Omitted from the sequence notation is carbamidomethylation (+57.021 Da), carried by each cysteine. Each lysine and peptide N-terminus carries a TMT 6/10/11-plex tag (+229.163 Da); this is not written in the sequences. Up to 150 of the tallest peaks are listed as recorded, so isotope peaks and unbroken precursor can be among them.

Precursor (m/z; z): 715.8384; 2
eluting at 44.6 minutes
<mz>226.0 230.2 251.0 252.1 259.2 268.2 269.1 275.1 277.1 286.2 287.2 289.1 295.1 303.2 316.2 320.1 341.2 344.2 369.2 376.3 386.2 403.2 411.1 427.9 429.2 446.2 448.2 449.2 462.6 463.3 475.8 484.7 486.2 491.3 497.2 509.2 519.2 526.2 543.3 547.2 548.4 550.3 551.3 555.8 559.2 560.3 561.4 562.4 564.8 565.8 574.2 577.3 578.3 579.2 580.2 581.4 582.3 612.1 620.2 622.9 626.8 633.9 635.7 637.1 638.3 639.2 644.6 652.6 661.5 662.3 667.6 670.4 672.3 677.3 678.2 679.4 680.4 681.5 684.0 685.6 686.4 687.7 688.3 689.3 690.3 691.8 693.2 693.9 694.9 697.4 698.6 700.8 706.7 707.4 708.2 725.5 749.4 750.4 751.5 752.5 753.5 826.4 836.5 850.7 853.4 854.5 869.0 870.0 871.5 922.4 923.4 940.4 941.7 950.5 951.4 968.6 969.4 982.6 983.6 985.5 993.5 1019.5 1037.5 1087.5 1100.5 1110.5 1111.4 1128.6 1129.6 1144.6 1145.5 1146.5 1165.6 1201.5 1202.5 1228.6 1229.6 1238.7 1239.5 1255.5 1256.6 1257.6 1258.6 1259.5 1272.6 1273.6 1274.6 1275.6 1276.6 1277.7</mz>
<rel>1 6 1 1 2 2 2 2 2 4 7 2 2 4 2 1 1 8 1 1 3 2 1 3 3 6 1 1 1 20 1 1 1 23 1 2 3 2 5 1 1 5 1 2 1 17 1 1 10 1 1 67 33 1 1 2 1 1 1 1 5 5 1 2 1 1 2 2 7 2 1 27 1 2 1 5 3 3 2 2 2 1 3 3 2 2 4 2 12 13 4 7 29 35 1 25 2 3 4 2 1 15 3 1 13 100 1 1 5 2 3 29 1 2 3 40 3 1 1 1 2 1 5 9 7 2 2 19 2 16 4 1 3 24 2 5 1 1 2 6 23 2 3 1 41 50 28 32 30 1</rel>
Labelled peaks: y2-NH3 = 286.2 | b1 = 287.2 | y2 = 303.2 | a2 = 316.2 | b2 = 344.2 | y3-NH3 = 446.2 | y3 = 463.3 | b3 = 491.3 | a4 = 550.3 | y4-NH3 or b4-H2O = 560.3 | y4 = 577.3 | y5-H2O = 688.3 | a5 = 697.4 | parent-H2O++ = 706.7 | b5 = 725.5 | y6 = 853.4 | b6 = 854.5 | y7-NH3 = 923.4 | y7 = 940.4 | b7-H2O = 950.5 | b7-NH3 = 951.4 | b7 = 968.6 | b7 M+1 = 969.4 | y8 = 1087.5 | a8 = 1100.5 | b8-H2O = 1110.5 | b8-H2O M+1 = 1111.4 | b8 = 1128.6 | b8 M+1 = 1129.6 | y9 = 1144.6 | y9 M+1 = 1145.5 | b9 = 1256.6 | b9 M+1 = 1257.6
Possible identities:
1. GGFSFENCQR	0.99
Mods: only the fixed ones
Elemental formula: C58[13C]4H92N17[15N]O19S
Mass error: +0.8 ppm
Explained intensity: 48%
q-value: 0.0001
Protein's organism: Homo sapiens
Order not shown by the fragments: none

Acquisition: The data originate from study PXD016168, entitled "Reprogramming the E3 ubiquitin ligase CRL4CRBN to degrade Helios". Sampled organism(s): Homo sapiens. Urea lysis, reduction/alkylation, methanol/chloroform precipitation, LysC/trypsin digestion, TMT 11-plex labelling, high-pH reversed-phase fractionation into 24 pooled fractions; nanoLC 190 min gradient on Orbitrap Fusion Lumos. Conditions of this sample: run type: fraction series; strain: Jurkat; material: cells; health: T-cell acute lymphoblastic leukemia cell line; time: 4 hours; tmt channels: vehicle (DMSO) x3, ALV1 1 µM, ALV2 1 µM; fraction: 10. The proteins had been digested by trypsin. Measured on Orbitrap Fusion Lumos (CID). MS2 resolution: low (0.5 m/z tolerance).